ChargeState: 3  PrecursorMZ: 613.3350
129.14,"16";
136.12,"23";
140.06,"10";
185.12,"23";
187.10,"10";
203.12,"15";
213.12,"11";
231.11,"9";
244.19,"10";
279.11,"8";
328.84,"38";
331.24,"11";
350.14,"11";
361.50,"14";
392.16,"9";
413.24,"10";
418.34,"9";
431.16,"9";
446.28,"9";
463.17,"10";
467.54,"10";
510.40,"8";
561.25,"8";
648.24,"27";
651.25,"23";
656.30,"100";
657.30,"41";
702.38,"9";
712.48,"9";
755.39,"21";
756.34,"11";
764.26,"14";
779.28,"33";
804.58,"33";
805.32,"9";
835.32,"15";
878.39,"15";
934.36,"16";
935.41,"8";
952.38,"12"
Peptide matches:
  ETPSKGPTATLVPIDSPK, probability 0.99
Formula: C81H136N20O28; Calculated monoisotopic mass: 1836.9833 Da; Intensity explained: 52%; Stretches of unproven order: E1-T2, P3-S4, G6-L11, P13-I14, P17-K18
Identified fragments:
656.30	y6
657.30	y6 iso1
328.84	y6^2+
804.58	y16^2+
648.24	y13^2+
755.39	y7
129.14	y1-H2O
203.12	a2
331.24	y3
213.12	b2-H2O
756.34	y7 iso1
244.19	y2
712.48	y14^2+
231.11	b2
446.28	y4

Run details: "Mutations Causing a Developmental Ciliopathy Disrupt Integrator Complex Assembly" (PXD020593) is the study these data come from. Species listed for the study: Drosophila melanogaster and Homo sapiens. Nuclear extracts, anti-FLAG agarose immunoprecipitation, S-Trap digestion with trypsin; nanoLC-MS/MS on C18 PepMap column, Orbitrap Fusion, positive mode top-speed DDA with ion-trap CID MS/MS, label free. Peptides were produced with trypsin as the protease. Which instrument? Orbitrap Fusion. Fragments were measured at unit resolution, so match them within 0.5 m/z.